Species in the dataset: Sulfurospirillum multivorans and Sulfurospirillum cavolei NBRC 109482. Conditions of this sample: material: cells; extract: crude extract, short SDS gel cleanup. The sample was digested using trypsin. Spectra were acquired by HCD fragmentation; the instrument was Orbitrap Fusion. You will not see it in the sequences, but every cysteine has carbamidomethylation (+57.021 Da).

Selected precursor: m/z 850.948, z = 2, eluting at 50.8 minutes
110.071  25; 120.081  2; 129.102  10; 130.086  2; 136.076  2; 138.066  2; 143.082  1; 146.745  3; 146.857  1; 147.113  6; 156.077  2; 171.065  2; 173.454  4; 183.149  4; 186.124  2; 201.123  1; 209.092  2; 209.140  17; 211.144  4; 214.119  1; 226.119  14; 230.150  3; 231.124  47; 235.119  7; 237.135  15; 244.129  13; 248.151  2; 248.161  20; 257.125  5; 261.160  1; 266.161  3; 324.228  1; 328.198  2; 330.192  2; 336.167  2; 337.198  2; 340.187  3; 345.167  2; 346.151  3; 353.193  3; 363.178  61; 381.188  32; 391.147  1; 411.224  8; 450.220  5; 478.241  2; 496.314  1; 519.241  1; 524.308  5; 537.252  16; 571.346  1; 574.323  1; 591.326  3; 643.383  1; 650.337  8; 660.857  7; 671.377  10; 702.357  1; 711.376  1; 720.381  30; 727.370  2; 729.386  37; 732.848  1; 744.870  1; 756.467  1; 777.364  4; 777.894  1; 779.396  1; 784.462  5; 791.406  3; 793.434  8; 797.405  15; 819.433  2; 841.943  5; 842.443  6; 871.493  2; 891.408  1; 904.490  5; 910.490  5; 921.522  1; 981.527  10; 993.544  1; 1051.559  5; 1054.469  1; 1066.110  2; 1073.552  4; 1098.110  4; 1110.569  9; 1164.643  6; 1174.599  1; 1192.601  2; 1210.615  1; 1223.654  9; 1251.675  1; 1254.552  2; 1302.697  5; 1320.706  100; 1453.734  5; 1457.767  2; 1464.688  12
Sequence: DKHPLEAIFISSDTK [99%]
PTMs: none
Monoisotopic mass: 1699.8781 Da
Intensity explained: 72%
Cleavages seen: 13 of 14
From protein: USP-like domain-containing protein (SMUL_2828, A0AA86AQV5)
Protein positions: 104-118
Observed mass: 1699.881 Da
Assignments: 1320.71 = y12 | 363.18 = b3-H2O | 729.39 = y13++ | 381.19 = b3 | 110.07 = imm. H | 248.16 = y2 | 537.25 = y5 | 797.41 = y7 | 226.12 = b2-H2O | 244.13 = b2 | 981.53 = y9 | 129.10 = y1-H2O | 671.38 = internal PLEAIF | 1110.57 = y10 | 1223.65 = y11 | 793.43 = y14++ | 650.34 = y6 | 411.22 = internal PLEA | 235.12 = internal HP | 660.86 = y12++ | 842.44 = precursor-H2O++ isotope | 147.11 = y1 | 1164.64 = b10 | 450.22 = y4 | 904.49 = b8 | 524.31 = internal PLEAI | 910.49 = y8 | 1453.73 = b13 | 1302.70 = y12-H2O | 1051.56 = b9 | 841.94 = precursor-H2O++ | 183.15 = internal PL-CO | 211.14 = internal PL | 340.19 = internal PLE | 353.19 = a3 | 791.41 = b7 | 266.16 = internal KH | 591.33 = b5 | 230.15 = y2-H2O | 1457.77 = y13 | 130.09 = y1-NH3 | 120.08 = imm. F | 478.24 = b4 | 727.37 = b13++ | 1251.68 = b11 | 261.16 = internal IF | 519.24 = y5-H2O | 391.15 = internal SSDT | 702.36 = b6-H2O | 201.12 = internal IS | 779.40 = y7-H2O | 777.89 = b14++